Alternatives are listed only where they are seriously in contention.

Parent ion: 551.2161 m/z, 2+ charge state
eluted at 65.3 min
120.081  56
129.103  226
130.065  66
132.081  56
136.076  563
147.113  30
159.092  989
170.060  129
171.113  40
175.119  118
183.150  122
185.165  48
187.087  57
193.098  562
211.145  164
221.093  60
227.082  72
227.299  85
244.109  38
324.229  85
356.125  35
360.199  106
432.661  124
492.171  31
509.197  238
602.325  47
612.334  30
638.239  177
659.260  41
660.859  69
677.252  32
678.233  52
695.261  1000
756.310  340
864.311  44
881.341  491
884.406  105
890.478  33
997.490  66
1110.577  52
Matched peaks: 136.076 -> imm(Y), 159.092 -> imm(W), 175.119 -> y(1), 193.098 -> a(2), 221.093 -> b(2), 244.109 -> internal-WG, 360.199 -> y(3), 432.661 -> y(7)-NH3 2+, 492.171 -> y(4)-NH3, 509.197 -> y(4), 638.239 -> y(5), 677.252 -> y(6)-H2O, 678.233 -> y(6)-NH3, 695.261 -> y(6), 864.311 -> y(7)-NH3, 881.341 -> y(7)
Proposed sequence: GYWGEC[+45.9877]GQR (prob. 99%)
Modifications: methylthio (MMTS) blocking on C6 | Chemical formula: C46H64N14O14S2 | Theoretical neutral mass: 1100.4168 Da | Intensity explained: 69% | Bond coverage: 6 of 8 | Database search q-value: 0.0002 | Order not fixed by the main ion series: G1-Y2, G7-Q8

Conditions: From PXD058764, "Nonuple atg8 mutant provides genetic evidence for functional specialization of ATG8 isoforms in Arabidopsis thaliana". The sample comes from Arabidopsis thaliana. Sample details: strain: Col-0; material: seedlings, 7-day-old; extract: streptavidin pull-down of biotinylated proteins, on-bead trypsin digest. Digestion: trypsin. Fragmentation by HCD; spectra measured on Orbitrap Exploris 480.